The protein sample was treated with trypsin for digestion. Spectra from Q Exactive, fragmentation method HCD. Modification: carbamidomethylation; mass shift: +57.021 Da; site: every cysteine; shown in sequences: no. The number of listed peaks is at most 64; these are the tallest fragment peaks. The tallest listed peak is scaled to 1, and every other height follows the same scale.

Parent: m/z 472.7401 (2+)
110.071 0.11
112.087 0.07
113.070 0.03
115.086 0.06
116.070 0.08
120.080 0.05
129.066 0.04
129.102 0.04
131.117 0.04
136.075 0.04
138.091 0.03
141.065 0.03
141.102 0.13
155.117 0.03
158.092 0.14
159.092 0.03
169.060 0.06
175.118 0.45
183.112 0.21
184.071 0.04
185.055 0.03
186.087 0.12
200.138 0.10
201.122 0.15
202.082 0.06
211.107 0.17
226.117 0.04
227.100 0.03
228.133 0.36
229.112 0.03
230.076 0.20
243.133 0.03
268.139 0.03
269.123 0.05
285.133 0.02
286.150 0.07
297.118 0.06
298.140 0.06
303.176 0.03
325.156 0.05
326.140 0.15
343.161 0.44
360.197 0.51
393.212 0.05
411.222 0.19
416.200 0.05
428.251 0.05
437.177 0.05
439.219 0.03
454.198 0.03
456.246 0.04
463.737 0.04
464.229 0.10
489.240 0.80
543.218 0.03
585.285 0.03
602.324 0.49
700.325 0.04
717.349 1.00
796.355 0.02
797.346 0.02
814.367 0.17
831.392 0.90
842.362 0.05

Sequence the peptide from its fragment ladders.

A precursor at m/z 472.7401 with charge 2+ means a neutral mass of 943.466 Da.

The y-ion series, read from the C-terminus, with a start of 19.018 (water plus a proton):
y1 175.118: +156.100 = R
y2 303.176: +128.058 = Q
y3 360.197: +57.021 = G
y4 489.240: +129.043 = E
y5 602.324: +113.084 = L/I
y6 717.349: +115.025 = D
y7 831.392: +114.043 = N
Last y -> MH+ (whole peptide): 113.08 = L/I

b series, read from the N-terminus, starting from a proton (1.007):
b2 228.133: +227.126 = perhaps A + R, or L/I + N, or Q + V (order unknown)
b3 343.161: +115.028 = D
b4 456.246: +113.085 = L/I
b5 585.285: +129.039 = E
How far from the last b ion to MH+ minus water? 341.18 = unidentified residues

The spectrum matches INDIEGQR, whose calculated mass is 943.472 Da. The masses do not tell L from I, so that choice is not read from the ladders.

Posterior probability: 99%
Ions assigned: 175.118: y1, 303.176: y2, 360.197: y3, 489.240: y4, 602.324: y5, 717.349: y6, 831.392: y7, 416.200: y7 2+, 228.133: b2, 343.161: b3, 456.246: b4, 585.285: b5, 158.092: y1-NH3, 286.150: y2-NH3, 700.325: y6-NH3, 814.367: y7-NH3, 211.107: b2-NH3, 439.219: b4-NH3, 200.138: a2, 428.251: a4, 463.737: p-H2O 2+, 464.229: p-NH3 2+, 186.087: internal-GQ, 202.082: internal-ND-CO, 230.076: internal-ND, 243.133: internal-IE, 112.087: immonium R-NH3